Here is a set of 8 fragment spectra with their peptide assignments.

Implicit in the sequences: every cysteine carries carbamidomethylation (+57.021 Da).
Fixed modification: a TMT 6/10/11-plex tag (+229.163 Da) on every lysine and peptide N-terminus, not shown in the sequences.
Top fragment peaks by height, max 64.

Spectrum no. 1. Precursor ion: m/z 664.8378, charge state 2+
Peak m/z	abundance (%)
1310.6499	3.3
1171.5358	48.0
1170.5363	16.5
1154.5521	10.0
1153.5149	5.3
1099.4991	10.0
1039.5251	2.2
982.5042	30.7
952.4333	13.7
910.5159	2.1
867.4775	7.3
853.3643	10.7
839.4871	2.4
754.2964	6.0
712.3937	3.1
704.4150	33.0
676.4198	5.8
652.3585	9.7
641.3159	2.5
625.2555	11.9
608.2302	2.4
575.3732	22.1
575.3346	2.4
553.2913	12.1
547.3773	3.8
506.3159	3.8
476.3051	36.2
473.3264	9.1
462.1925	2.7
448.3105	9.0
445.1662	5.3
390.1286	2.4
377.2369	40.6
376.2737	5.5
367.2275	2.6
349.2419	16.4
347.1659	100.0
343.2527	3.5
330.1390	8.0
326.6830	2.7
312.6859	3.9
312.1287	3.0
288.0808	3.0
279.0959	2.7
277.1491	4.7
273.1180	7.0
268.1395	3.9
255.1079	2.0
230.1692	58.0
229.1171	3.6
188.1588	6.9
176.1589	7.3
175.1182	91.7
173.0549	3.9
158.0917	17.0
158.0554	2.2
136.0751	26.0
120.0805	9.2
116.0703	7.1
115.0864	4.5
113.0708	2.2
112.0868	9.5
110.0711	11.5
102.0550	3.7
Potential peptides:
#1 FVVEYDGDR	0.99
Formula: C57[13C]4H90N13[15N]O19
Share of listed intensity explained: 75%
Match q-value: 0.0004
Organism: Nematostella vectensis
Peak annotations: y3 (347.1659); y1 (175.1182); whole tag (230.1692); b1 (377.2369); b2 (476.3051); b4 (704.4150); b6 (982.5042); immonium Y (136.0751); b3 (575.3732); y1-NH3 (158.0917); a1 (349.2419); y8 (952.4333); y5 (625.2555); y7 (853.3643); b8 (1154.5521); immonium R-NH3 (112.0868); immonium F (120.0805); a2 (448.3105); y3-NH3 (330.1390); b5 (867.4775); y2-NH3 (273.1180); y6 (754.2964); a4 (676.4198); y4-NH3 (445.1662); int. DG (173.0549); a3 (547.3773); immonium E (102.0550); int. VE (229.1171); int. DGD (288.0808); int. YD (279.0959); y4 (462.1925); a5 (839.4871); y5-NH3 (608.2302); b7 (1039.5251)

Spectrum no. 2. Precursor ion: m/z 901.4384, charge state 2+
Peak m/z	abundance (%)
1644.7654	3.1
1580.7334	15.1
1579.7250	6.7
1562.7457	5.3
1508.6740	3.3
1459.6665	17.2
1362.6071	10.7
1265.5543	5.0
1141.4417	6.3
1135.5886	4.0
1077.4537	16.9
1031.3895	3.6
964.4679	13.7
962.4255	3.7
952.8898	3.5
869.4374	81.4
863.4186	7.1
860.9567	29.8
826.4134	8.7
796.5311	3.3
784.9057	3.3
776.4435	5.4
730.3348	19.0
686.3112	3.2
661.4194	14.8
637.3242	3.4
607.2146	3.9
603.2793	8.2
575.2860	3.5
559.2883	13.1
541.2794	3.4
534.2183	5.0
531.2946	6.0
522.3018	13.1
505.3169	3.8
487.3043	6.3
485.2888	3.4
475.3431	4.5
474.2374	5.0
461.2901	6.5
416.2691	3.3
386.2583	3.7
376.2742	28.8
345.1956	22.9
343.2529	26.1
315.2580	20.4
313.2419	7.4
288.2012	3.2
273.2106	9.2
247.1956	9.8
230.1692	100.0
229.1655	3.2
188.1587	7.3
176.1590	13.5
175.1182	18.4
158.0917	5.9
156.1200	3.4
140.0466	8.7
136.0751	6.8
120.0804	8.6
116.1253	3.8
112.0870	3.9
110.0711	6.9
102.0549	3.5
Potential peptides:
#1 DEEM(+15.99)FEDWVK	0.99
Formula: C75[13C]8H122N14[15N]2O26S
Share of listed intensity explained: 47%
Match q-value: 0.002
Organism: Nematostella vectensis
Peak annotations: whole tag (230.1692); prec-CH4SO^2 (869.4374); y1 (376.2742); b1 (345.1956); b7-CH4SO (1077.4537); y3 (661.4194); b9-CH4SO (1362.6071); immonium F (120.0804); b3 (603.2793); b7 (1141.4417); y4 (776.4435); b2 (474.2374); y2 (475.3431); y7-CH4SO (1135.5886); b6-CH4SO (962.4255); immonium E (102.0549); a3 (575.2860); b4-CH4SO (686.3112)

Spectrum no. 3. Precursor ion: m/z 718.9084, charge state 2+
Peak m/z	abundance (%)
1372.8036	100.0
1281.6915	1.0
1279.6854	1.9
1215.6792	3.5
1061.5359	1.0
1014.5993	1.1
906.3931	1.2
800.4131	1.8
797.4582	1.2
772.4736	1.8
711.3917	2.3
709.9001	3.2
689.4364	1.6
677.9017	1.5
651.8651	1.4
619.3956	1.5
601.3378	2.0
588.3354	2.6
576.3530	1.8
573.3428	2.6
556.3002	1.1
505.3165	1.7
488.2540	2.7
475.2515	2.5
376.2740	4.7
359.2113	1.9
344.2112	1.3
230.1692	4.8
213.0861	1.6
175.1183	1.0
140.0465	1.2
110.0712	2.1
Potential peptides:
#1 EEIM(+15.99)LAEK	0.90
Formula: C57[13C]8H111N11[15N]2O20S
Share of listed intensity explained: 20%
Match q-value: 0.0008
Organism: Nematostella vectensis
Peak annotations: whole tag (230.1692); y1 (376.2740); prec-H2O^2 (709.9001); b2 (488.2540); a3 (573.3428); b3 (601.3378); b1 (359.2113); y5-CH4SO (772.4736); y3 (576.3530); y2 (505.3165); y4 (689.4364); b5-CH4SO (797.4582); y7-CH4SO (1014.5993); b7 (1061.5359)

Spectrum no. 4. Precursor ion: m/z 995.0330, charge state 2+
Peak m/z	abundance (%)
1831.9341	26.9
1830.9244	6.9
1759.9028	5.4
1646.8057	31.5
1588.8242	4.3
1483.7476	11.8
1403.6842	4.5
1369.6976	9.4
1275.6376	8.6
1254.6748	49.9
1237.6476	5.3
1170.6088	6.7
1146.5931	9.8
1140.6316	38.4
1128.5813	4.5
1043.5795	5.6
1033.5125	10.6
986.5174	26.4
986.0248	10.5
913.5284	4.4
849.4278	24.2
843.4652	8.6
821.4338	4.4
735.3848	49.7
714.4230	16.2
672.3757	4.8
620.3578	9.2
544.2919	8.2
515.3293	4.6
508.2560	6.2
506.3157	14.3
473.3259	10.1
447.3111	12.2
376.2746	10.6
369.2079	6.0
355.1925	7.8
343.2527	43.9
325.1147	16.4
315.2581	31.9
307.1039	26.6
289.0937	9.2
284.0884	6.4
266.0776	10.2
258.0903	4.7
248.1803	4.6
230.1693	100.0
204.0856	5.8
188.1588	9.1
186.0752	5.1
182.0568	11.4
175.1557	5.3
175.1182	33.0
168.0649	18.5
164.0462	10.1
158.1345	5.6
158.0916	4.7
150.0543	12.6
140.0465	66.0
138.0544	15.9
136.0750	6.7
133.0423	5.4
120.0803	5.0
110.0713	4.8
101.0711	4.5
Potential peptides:
#1 IYNDNPSIEQAQLVR	0.99
Formula: C84[13C]4H142N23[15N]O28
Share of listed intensity explained: 61%
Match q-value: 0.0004
Organism: Nematostella vectensis
Peak annotations: whole tag (230.1693); y11 (1254.6748); b4 (735.3848); b1 (343.2527); y10 (1140.6316); y1 (175.1182); a1 (315.2581); y14 (1646.8057); prec-NH3^2 (986.5174); b5 (849.4278); y6 (714.4230); b2 (506.3157); y13 (1483.7476); b7 (1033.5125); prec-H2O^2 (986.0248); b8 (1146.5931); y12 (1369.6976); b3 (620.3578); b9 (1275.6376); y7 (843.4652); immonium Y (136.0750); y9 (1043.5795); y11-NH3 (1237.6476); y1-NH3 (158.0916); y4 (515.3293); immonium Q (101.0711); b8-H2O (1128.5813); b10 (1403.6842); a5 (821.4338)

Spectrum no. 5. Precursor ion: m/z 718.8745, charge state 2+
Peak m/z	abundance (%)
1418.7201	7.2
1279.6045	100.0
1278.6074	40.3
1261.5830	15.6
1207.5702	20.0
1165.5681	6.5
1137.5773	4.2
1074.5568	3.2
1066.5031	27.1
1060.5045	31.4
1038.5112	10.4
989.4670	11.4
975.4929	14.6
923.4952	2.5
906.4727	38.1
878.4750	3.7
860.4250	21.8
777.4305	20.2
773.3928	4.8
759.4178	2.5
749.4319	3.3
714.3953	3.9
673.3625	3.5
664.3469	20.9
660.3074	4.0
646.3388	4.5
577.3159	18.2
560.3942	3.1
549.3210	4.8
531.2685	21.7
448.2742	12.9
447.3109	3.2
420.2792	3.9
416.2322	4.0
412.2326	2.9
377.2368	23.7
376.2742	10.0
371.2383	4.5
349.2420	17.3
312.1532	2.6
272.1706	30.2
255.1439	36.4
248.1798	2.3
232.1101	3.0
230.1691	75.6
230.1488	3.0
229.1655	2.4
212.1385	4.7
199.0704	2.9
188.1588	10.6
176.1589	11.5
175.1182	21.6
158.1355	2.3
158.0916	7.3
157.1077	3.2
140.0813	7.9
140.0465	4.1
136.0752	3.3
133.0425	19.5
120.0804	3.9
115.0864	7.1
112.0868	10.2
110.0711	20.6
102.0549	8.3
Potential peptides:
#1 FAESLECVPR	0.99
Formula: C60[13C]4H102N15[15N]O19S
Share of listed intensity explained: 63%
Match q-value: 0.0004
Organism: Nematostella vectensis
Peak annotations: whole tag (230.1691); b6 (906.4727); y2-NH3 (255.1439); y9 (1060.5045); y2 (272.1706); b7 (1066.5031); b1 (377.2368); y7 (860.4250); y4 (531.2685); y1 (175.1182); b4 (664.3469); b5 (777.4305); immonium C(cam) (133.0425); b3 (577.3159); a1 (349.2420); b2 (448.2742); y8 (989.4670); a7 (1038.5112); immonium R-NH3 (112.0868); immonium E (102.0549); y1-NH3 (158.0916); b8 (1165.5681); y6 (773.3928); a3 (549.3210); y3 (371.2383); b4-H2O (646.3388); a8 (1137.5773); y5 (660.3074); immonium F (120.0804); a2 (420.2792); a6 (878.4750); a5 (749.4319); y1-H2O (157.1077); b5-H2O (759.4178)

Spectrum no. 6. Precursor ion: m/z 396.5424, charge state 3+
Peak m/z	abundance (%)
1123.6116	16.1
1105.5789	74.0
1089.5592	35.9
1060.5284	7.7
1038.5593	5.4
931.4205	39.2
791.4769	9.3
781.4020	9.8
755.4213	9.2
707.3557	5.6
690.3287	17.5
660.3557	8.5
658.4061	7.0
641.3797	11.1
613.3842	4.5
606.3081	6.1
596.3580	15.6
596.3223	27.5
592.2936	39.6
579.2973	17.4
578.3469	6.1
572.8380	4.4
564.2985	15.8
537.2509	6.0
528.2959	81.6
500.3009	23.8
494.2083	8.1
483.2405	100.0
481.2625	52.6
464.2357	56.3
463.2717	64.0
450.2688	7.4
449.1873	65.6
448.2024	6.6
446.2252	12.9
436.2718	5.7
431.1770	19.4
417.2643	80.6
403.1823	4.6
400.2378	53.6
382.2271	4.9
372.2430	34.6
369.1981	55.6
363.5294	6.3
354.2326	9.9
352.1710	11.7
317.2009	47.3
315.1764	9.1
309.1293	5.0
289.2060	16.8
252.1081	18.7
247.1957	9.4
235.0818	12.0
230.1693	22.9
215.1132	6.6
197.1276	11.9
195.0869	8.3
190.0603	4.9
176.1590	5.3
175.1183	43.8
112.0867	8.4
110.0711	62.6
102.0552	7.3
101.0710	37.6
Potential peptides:
#1 SM(+15.99)QLNHGR	0.99
Formula: C45[13C]4H83N16[15N]O15S
Share of listed intensity explained: 50%
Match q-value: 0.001
Organism: Nematostella vectensis
Peak annotations: y4 (483.2405); b3-CH4SO (528.2959); immonium H (110.0711); b2 (464.2357); y3 (369.1981); b2-CH4SO (400.2378); b1 (317.2009); y1 (175.1183); b3 (592.2936); immonium Q (101.0710); y5 (596.3223); whole tag (230.1693); y5-NH3 (579.2973); a1 (289.2060); a3 (564.2985); b2-H2O (446.2252); y3-NH3 (352.1710); b4-CH4SO (641.3797); b5-CH4SO (755.4213); immonium R-NH3 (112.0867); y2-NH3 (215.1132); y6-NH3 (707.3557); int. NHG (309.1293)

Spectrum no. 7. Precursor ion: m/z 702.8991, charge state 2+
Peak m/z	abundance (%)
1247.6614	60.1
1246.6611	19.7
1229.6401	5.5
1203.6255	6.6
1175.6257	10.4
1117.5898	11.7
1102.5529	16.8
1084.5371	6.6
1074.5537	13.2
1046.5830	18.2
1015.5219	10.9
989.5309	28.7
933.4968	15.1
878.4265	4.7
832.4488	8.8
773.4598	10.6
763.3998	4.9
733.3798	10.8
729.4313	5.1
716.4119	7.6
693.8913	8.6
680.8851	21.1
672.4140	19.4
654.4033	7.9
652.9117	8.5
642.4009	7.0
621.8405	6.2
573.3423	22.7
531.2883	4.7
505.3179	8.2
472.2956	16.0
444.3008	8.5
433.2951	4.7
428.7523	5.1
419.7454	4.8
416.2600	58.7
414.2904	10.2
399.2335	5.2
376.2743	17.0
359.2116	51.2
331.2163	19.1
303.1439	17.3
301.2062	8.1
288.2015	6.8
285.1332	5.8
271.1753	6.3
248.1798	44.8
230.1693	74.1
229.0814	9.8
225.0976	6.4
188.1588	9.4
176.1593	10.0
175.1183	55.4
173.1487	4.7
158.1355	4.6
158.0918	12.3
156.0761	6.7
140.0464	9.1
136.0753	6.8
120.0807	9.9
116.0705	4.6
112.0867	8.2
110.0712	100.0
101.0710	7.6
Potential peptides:
#1 EITVTTDQIR	0.99
Formula: C57[13C]4H106N15[15N]O21
Share of listed intensity explained: 49%
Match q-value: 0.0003
Organism: Nematostella vectensis
Peak annotations: whole tag (230.1693); y3 (416.2600); y1 (175.1183); b1 (359.2116); b7 (989.5309); b3 (573.3423); b4 (672.4140); a1 (331.2163); y9 (1046.5830); b2 (472.2956); y8 (933.4968); y1-NH3 (158.0918); b8 (1117.5898); y6 (733.3798); b5 (773.4598); y7 (832.4488); prec-H2O^2 (693.8913); a2 (444.3008); immonium R-NH3 (112.0867); b4-H2O (654.4033); immonium Q (101.0710); y2 (288.2015); y2-NH3 (271.1753); y3-NH3 (399.2335); y4 (531.2883)

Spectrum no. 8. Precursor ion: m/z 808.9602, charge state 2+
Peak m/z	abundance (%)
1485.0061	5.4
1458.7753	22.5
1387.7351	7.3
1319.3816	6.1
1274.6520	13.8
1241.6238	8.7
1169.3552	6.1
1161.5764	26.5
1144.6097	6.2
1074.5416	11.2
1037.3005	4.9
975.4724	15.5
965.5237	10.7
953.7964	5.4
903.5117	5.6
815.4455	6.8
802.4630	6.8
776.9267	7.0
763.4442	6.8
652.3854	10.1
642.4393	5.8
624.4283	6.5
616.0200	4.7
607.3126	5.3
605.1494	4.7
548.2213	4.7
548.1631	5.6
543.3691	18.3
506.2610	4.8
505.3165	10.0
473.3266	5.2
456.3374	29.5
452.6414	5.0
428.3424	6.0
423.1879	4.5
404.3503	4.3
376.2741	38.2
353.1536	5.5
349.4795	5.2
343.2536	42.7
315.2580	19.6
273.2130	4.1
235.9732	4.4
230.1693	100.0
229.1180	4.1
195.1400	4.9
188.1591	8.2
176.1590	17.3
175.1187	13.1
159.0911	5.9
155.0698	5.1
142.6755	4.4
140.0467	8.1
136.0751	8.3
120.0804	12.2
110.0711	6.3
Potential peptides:
#1 LISVCYFEK	0.99
Formula: C70[13C]8H123N13[15N]2O19S
Share of listed intensity explained: 64%
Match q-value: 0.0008
Organism: Nematostella vectensis
Peak annotations: whole tag (230.1693); b1 (343.2536); y1 (376.2741); b2 (456.3374); y7 (1161.5764); a1 (315.2580); b3 (543.3691); y5 (975.4724); y8 (1274.6520); immonium F (120.0804); y6 (1074.5416); b6 (965.5237); y3 (652.3854); y2 (505.3165); b8 (1241.6238); immonium Y (136.0751); b5 (802.4630); y4 (815.4455); b4-H2O (624.4283); a2 (428.3424); b4 (642.4393)

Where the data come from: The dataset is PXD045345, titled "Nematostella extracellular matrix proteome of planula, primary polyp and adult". Source species: Nematostella vectensis. Cleaved with trypsin. Source instrument: Q Exactive.